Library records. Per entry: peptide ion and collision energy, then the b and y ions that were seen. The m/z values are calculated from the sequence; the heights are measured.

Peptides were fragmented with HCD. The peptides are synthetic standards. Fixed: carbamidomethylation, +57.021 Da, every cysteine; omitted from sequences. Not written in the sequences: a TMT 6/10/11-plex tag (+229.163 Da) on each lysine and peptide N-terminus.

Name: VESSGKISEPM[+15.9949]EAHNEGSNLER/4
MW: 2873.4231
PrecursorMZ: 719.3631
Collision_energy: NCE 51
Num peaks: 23
175.1190 94 y1
304.1616 13 y2
329.2386 43 b1
417.2456 10 y3
458.2812 47 b2
523.8160 100 b6 2+
528.2469 6 y9 2+
531.2885 10 y4
545.3132 24 b3
580.3580 33 b7 2+
618.3206 9 y5
623.8740 43 b8 2+
632.3453 12 b4
675.3420 43 y6
688.3953 60 b9 2+
689.3668 18 b5
729.3618 3 y17 3+
736.9217 19 b10 2+
804.3846 22 y7
918.4276 37 y8
1046.6246 4 b6
1055.4865 9 y9
1126.5236 5 y10

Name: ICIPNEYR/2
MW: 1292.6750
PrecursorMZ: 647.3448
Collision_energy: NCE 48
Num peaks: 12
175.1190 76 y1
338.1823 65 y2
343.2543 68 b1
467.2249 3 y3
476.2213 5 y7 2+
503.2849 100 b2
581.2678 2 y4
616.3690 21 b3
678.3206 12 y5
791.4046 2 y6
827.4647 3 b5
951.4353 3 y7

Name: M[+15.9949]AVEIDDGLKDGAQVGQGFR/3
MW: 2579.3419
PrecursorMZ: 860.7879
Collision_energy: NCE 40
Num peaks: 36
175.1190 30 y1
322.1874 4 y2
377.2056 10 b1
379.2088 10 y3
448.2427 7 b2
507.2674 4 y4
564.2889 17 y5
663.3573 10 y6
676.3537 6 b4
696.3833 8 y11 2+
752.9253 4 y12 2+
773.9312 2 b10 2+
781.4360 60 y13 2+
789.4378 1 b5
791.4158 8 y7
831.4446 2 b11 2+
838.9495 20 y14 2+
862.4530 5 y8
895.4739 1 b13 2+
896.4630 4 y15 2+
904.4647 3 b6
919.4744 100 y9
953.0050 6 y16 2+
959.5032 2 b14 2+
1009.0375 2 b15 2+
1017.5263 6 y17 2+
1019.4917 3 b7
1034.5013 19 y10
1067.0605 4 y18 2+
1076.5132 1 b8
1101.5775 3 b17 2+
1102.5791 9 y19 2+
1391.7593 4 y11
1561.8647 3 y13
1676.8917 1 y14
1791.9187 1 y15

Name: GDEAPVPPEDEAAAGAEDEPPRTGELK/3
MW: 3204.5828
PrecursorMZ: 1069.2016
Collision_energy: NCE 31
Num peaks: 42
287.1917 2 b1
376.2757 7 y1
402.2186 23 b2
489.3598 7 y2
531.2612 28 b3
563.8427 65 y8 2+
602.2983 45 b4
628.3640 67 y9 2+
675.4238 2 y4
685.8775 8 y10 2+
699.3511 13 b5
776.4716 3 y5
785.9174 1 y12 2+
798.4195 100 b6
814.4281 6 y13 2+
849.9467 6 y14 2+
885.4652 3 y15 2+
895.4723 2 b7
920.9838 7 y16 2+
985.5051 17 y17 2+
1043.0186 6 y18 2+
1107.5398 1 y19 2+
1121.5676 5 b9
1126.6782 13 y8
1156.0662 8 y20 2+
1204.5925 87 y21 2+
1215.5665 1 b22 2+
1236.5946 9 b10
1254.1268 2 y22 2+
1255.7208 10 y9
1302.6532 17 y23 2+
1338.1718 6 y24 2+
1359.1224 2 b25 2+
1365.6372 3 b11
1370.7477 2 y10
1402.6930 5 y25 2+
1436.6743 1 b12
1499.7903 2 y11
1507.7114 2 b13
1627.8489 3 y13
1698.8860 1 y14
1950.8766 3 b18

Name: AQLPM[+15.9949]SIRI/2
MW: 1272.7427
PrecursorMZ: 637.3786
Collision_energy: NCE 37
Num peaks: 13
132.1019 2 y1
288.2030 8 y2
301.2073 39 b1
429.2659 63 b2
488.3191 10 y4
542.3500 100 b3
571.8313 8 b8 2+
639.4027 2 b4
732.4073 6 y6
786.4381 5 b5
845.4913 3 y7
873.4702 5 b6
973.5499 3 y8

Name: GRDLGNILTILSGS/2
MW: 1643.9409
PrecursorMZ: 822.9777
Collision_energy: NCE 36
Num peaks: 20
106.0499 1 y1
163.0713 3 y2
250.1034 5 y3
363.1874 4 y4
443.2928 1 b2
478.2798 16 b7 2+
534.8218 37 b8 2+
558.3197 8 b3
585.3456 100 b9 2+
641.8876 57 b10 2+
671.4038 1 b4
698.4297 31 b11 2+
741.9457 13 b12 2+
770.4564 3 b13 2+
842.4682 5 b6
955.5522 4 b7
1068.6364 6 b8
1169.6840 8 b9
1282.7681 5 b10
1395.8522 1 b11

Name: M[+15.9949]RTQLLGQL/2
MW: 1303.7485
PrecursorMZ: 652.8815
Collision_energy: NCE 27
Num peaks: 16
132.1019 2 y1
260.1605 11 y2
317.1819 13 y3
377.2056 4 b1
381.7101 4 b4 2+
430.2660 6 y4
438.2522 13 b5 2+
494.7942 38 b6 2+
523.3049 13 b7 2+
533.3067 3 b2
543.3501 4 y5
587.3342 100 b8 2+
762.4130 3 b4
875.4970 3 b5
988.5811 5 b6
1045.6025 7 b7

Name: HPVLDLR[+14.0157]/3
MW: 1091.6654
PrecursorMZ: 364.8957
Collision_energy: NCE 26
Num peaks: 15
184.1182 9 b1 2+
189.1346 6 y1
232.6446 6 b2 2+
282.1788 10 b3 2+
302.2187 84 y2
338.7208 2 b4 2+
363.7291 25 y6 2+
367.2291 100 b1
396.2343 8 b5 2+
417.2456 20 y3
464.2819 2 b2
530.3297 58 y4
563.3503 5 b3
629.3981 16 y5
726.4509 4 y6